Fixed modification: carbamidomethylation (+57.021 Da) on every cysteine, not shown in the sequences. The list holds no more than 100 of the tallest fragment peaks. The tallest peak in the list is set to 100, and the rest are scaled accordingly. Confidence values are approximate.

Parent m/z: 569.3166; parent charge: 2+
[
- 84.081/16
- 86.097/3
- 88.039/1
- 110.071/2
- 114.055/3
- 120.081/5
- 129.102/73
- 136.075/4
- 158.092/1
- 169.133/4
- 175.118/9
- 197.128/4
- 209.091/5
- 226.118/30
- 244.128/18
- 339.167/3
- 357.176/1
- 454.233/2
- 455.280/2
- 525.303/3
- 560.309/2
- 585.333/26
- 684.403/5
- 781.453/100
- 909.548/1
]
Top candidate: (ac)-ADKPVPLAER, high, 95%
Mass error: -0.3 ppm
Bond coverage: 6 of 9
Neutral mass: 1136.619 Da
Stretches of unproven order: P6-E9
Assigned peaks: 84.081 Imm-K-NH3; 86.097 Imm-L/I; 88.039 Imm-D; 114.055 b1; 158.092 y1-NH3; 169.133 PV-CO internal; 175.118 y1; 197.128 PV internal; 244.128 DK internal; 339.167 b3-H2O; 357.176 b3; 454.233 b4; 455.280 y8(2+); 560.309 precursor-H2O(2+); 585.333 y5; 684.403 y6; 781.453 y7; 909.548 y8

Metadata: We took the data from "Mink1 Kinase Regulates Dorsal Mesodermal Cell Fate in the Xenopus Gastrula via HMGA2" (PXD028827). The specimen is from Xenopus tropicalis. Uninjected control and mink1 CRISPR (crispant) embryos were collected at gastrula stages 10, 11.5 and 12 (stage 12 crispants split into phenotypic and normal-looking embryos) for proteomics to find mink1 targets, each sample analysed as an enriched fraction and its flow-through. Spectra were acquired on LTQ Orbitrap Elite.